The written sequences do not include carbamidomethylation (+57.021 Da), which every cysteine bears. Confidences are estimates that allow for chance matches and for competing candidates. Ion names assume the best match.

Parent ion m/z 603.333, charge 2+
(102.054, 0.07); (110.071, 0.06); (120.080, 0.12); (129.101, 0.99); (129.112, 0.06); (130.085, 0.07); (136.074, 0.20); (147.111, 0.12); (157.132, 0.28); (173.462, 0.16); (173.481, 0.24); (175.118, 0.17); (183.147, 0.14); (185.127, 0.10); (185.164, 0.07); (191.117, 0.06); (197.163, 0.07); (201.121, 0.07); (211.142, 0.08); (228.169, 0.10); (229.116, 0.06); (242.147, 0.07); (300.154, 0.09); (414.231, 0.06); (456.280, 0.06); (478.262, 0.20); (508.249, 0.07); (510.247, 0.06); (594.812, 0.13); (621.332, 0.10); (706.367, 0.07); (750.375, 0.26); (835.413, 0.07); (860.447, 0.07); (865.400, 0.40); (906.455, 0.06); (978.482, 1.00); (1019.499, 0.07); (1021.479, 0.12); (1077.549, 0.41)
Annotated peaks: 175.118 y1 +R; 508.249 y4 +TMT; 621.332 y5 +L; 750.375 y6 +E; 865.400 y7 +D; 978.482 y8 +L; 1077.549 y9 +V; 228.169 b2 +KV; 456.280 b4 +LD; 211.142 b2-NH3; 594.812 parent-NH3++; 201.121 internal LD-CO; 229.116 internal LD; 102.054 imm. E; 129.112 imm. R
Best match: KVLDELTMTR
Posterior probability: 99%
Monoisotopic mass: 1204.6486 Da; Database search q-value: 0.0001; Measured neutral mass: 1204.651 Da; Stretches of unproven order: T7-T9

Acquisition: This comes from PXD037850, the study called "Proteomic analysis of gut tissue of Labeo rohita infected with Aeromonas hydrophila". Taxon: Labeo rohita. Experimental condition: material: intestine tissue; treatment: vehicle (PBS injection); time: 48 hours post infection. Cleaved with trypsin. Instrument: Orbitrap Fusion, HCD.